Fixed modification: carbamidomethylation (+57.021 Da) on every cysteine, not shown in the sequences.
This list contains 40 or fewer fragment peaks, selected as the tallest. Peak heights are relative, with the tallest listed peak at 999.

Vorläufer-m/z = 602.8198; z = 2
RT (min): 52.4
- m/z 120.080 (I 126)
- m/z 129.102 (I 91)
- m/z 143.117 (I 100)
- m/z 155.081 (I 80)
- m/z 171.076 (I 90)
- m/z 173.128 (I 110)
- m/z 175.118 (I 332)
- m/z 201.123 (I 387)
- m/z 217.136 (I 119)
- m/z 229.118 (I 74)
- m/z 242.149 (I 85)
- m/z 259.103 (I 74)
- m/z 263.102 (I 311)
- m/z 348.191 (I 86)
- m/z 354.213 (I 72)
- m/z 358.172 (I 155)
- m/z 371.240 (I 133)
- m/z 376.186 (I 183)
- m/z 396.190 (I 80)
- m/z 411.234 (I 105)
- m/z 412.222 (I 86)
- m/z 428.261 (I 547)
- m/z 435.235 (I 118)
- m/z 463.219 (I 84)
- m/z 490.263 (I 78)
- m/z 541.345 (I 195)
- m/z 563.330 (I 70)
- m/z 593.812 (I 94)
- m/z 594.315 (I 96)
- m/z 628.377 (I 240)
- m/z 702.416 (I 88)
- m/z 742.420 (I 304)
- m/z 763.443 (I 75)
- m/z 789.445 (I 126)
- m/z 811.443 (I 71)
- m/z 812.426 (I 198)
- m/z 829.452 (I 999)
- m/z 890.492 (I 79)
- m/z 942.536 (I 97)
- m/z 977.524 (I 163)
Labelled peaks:
internal GP 155.08
internal LS-CO 173.13
y1 175.12
internal LS 201.12
b2 263.10
a3 348.19
y3-NH3 354.21
b3-H2O 358.17
y3 371.24
b3 376.19
y4-NH3 411.23
y4 428.26
b4 463.22
y5 541.35
precursor-H2O^2 593.81
precursor-H2O^2+i 594.32
y6 628.38
y7 742.42
y8-H2O 811.44
y8-NH3 812.43
y8 829.45
y9 942.54
Ranked matches:
#1 [+27.9949]-YALSNSIGPVR, probability 90%
Chemical formula: C53H85N15O17
Monoisotopic mass: 1203.6248 Da
Intensity explained: 74%
Bonds covered: 8 of 10
Organism: Mus musculus
Order not fixed by the main ion series: Y1-A2, P9-V10

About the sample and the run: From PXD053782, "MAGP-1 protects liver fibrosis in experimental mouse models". The material is from Mus musculus. Recorded for this sample: material: liver extracellular matrix scaffold; genotype: wild type (Mfap2+/+ littermate); treatment: carbon tetrachloride (CCl4) injection; time: 8 weeks of CCl4; extract: decellularized insoluble matrix, in-solution digest. The peptides come from proteins digested with trypsin. Instrument used: LTQ Orbitrap Elite. Fragmentation used: HCD.